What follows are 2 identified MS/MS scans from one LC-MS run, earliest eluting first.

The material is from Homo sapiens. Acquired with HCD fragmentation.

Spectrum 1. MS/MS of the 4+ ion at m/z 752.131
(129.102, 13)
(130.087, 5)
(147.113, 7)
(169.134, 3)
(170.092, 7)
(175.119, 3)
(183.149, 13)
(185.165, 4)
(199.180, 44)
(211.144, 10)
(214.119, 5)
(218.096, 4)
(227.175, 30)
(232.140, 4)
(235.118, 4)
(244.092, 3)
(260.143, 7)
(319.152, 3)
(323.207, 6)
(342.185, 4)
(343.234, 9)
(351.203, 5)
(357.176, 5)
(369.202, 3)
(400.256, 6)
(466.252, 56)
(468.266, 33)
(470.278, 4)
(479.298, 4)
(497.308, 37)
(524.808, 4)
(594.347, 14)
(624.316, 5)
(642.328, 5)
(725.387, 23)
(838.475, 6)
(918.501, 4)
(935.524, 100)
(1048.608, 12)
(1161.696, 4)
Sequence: TLKTNFFATRNM(+15.99)C(+57.02)NELLPIMKPHGR
Confidence: 0.90
Lower-ranked matches: n/a
Mods: oxidation on M12 and carbamidomethylation on C13 | Elemental formula: C131H213N39O36S3 | Source protein: Carbonyl reductase [NADPH] 3 (CBR3, O75828) | Measured neutral mass: 3004.495 Da | Order not shown by the fragments: T1-K3, T4-E15
Marked peaks:
(129.102, 13) <?>
(130.087, 5) <?>
(147.113, 7) <?>
(169.134, 3) <?>
(170.092, 7) <?>
(175.119, 3) <y1>
(183.149, 13) <int(LP-CO)>
(185.165, 4) <?>
(199.180, 44) <int(LL-CO)>
(211.144, 10) <int(LP)>
(214.119, 5) <?>
(218.096, 4) <?>
(227.175, 30) <int(LL)>
(232.140, 4) <y2>
(235.118, 4) <int(PH)>
(244.092, 3) <int(NE)>
(260.143, 7) <int(MK)>
(319.152, 3) <?>
(323.207, 6) <?>
(342.185, 4) <int(PIM)>
(343.234, 9) <b3>
(351.203, 5) <?>
(357.176, 5) <int(NEL)>
(369.202, 3) <y3>
(400.256, 6) <?>
(466.252, 56) <y4>
(468.266, 33) <y8++>
(470.278, 4) <int(PIMK)>
(479.298, 4) <?>
(497.308, 37) <?>
(524.808, 4) <y9++>
(594.347, 14) <y5>
(624.316, 5) <?>
(642.328, 5) <?>
(725.387, 23) <y6>
(838.475, 6) <y7>
(918.501, 4) <y8-NH3>
(935.524, 100) <y8>
(1048.608, 12) <y9>
(1161.696, 4) <y10>

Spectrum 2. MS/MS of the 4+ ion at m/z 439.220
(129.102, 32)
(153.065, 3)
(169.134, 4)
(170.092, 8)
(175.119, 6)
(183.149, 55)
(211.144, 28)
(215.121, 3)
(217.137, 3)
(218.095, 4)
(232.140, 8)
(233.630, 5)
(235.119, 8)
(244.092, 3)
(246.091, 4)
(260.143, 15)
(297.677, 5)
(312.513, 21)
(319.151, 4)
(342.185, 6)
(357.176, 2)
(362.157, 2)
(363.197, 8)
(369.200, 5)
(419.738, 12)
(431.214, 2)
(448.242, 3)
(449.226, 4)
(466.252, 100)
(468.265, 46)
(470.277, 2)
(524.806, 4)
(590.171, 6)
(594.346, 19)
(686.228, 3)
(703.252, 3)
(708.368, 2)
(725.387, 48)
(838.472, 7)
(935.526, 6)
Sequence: (+42.01)-M(+15.99)C(+57.02)NELLPIMKPHGR
Confidence: 0.99
Lower-ranked matches: n/a
Mods: acetylation on the N-terminus, oxidation on M1 and carbamidomethylation on C2 | Elemental formula: C74H124N22O21S3 | Source protein: Carbonyl reductase [NADPH] 3 (CBR3, O75828) | Measured neutral mass: 1752.851 Da | Order not shown by the fragments: M1-L5
Marked peaks:
(129.102, 32) <?>
(153.065, 3) <?>
(169.134, 4) <?>
(170.092, 8) <?>
(175.119, 6) <y1>
(183.149, 55) <int(LP-CO)>
(211.144, 28) <int(LP)>
(215.121, 3) <?>
(217.137, 3) <?>
(218.095, 4) <?>
(232.140, 8) <y2>
(233.630, 5) <y4++>
(235.119, 8) <int(PH)>
(244.092, 3) <int(NE)>
(246.091, 4) <?>
(260.143, 15) <int(MK)>
(297.677, 5) <y5++>
(312.513, 21) <y8+++>
(319.151, 4) <?>
(342.185, 6) <int(PIM)>
(357.176, 2) <int(NEL)>
(362.157, 2) <?>
(363.197, 8) <y6++>
(369.200, 5) <y3>
(419.738, 12) <y7++>
(431.214, 2) <?>
(448.242, 3) <y4-H2O>
(449.226, 4) <y4-NH3>
(466.252, 100) <y4>
(468.265, 46) <y8++>
(470.277, 2) <int(PIMK)>
(524.806, 4) <y9++>
(590.171, 6) <?>
(594.346, 19) <y5>
(686.228, 3) <?>
(703.252, 3) <?>
(708.368, 2) <?>
(725.387, 48) <y6>
(838.472, 7) <y7>
(935.526, 6) <y8>